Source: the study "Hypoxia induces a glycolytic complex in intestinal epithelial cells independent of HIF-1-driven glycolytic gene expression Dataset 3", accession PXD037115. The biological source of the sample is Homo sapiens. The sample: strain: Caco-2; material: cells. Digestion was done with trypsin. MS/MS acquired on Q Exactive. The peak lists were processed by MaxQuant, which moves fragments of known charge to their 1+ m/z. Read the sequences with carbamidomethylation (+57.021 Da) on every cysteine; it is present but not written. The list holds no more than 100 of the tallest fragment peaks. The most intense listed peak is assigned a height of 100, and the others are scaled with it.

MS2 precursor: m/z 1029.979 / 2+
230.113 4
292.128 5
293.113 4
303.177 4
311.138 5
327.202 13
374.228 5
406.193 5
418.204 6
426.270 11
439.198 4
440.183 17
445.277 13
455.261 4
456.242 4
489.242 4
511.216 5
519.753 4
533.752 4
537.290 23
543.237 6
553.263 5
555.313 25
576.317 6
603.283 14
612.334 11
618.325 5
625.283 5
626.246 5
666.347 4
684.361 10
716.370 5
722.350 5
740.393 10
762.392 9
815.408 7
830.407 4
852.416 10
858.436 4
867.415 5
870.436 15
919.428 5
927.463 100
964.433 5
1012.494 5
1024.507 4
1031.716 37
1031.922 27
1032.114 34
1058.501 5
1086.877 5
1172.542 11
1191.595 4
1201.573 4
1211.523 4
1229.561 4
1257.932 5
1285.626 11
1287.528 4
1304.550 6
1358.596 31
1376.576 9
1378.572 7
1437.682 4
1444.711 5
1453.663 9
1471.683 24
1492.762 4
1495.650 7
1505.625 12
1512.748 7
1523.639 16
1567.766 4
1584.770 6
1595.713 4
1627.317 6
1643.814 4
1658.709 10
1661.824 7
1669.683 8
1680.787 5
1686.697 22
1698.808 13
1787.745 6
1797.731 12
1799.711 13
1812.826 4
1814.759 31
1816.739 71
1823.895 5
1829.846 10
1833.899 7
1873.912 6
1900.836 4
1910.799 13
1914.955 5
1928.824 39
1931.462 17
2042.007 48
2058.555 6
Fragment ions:
230.113 y2 +PN
830.407 y7
919.428 b8
533.752 b9(2+) +F
1229.561 b10 +Y
1358.596 b11 +E
1471.683 b12 +I
1584.770 b13 +L
1698.808 b14 +N
1829.846 b15 +M
1453.663 b12-18
1680.787 b14-18
1812.826 b15-17
ID: FNKDQQSAFYEILNMPN
Confidence: 75%
Not ruled out: none
Neutral mass: 2057.943 Da